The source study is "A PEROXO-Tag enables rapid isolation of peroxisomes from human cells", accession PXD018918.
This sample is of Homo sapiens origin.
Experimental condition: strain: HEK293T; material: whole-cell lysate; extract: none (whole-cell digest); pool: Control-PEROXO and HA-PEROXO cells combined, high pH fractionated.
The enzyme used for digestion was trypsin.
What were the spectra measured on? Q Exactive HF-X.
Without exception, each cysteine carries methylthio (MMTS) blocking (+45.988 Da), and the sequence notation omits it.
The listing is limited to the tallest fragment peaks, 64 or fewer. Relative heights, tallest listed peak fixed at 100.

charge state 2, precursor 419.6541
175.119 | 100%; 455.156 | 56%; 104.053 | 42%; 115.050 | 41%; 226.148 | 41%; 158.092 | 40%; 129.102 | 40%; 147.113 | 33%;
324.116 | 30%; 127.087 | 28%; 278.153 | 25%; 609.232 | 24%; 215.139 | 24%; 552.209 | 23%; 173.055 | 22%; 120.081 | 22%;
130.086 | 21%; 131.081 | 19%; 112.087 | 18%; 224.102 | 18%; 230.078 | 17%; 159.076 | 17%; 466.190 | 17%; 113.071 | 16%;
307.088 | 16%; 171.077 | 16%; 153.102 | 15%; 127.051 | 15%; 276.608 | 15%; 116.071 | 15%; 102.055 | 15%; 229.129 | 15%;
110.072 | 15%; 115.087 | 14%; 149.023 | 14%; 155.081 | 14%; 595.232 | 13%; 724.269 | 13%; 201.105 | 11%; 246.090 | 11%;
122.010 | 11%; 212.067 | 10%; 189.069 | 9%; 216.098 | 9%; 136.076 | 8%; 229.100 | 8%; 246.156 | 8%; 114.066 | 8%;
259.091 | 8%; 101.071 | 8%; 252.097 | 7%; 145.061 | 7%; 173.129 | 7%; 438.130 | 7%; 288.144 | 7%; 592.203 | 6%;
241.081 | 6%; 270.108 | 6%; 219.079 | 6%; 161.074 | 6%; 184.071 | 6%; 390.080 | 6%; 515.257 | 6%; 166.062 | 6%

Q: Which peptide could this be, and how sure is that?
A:
1. GGDGPMCR 99%

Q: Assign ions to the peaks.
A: 175.119 (y1+) | 324.116 (y2+) | 455.156 (y3+) | 552.209 (y4+) | 276.608 (y4++) | 609.232 (y5+) | 115.050 (b2+) | 230.078 (b3+) | 158.092 (y1-NH3+) | 307.088 (y2-NH3+) | 438.130 (y3-NH3+) | 592.203 (y5-NH3+) | 212.067 (b3-H2O+) | 270.108 (int. DGP) | 104.053 (imm(M)) | 112.087 (imm(R-NH3))

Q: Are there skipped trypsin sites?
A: No.

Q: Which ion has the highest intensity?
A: m/z 175.119 is labelled y1+, which refers to the last residue (R), charge 1+.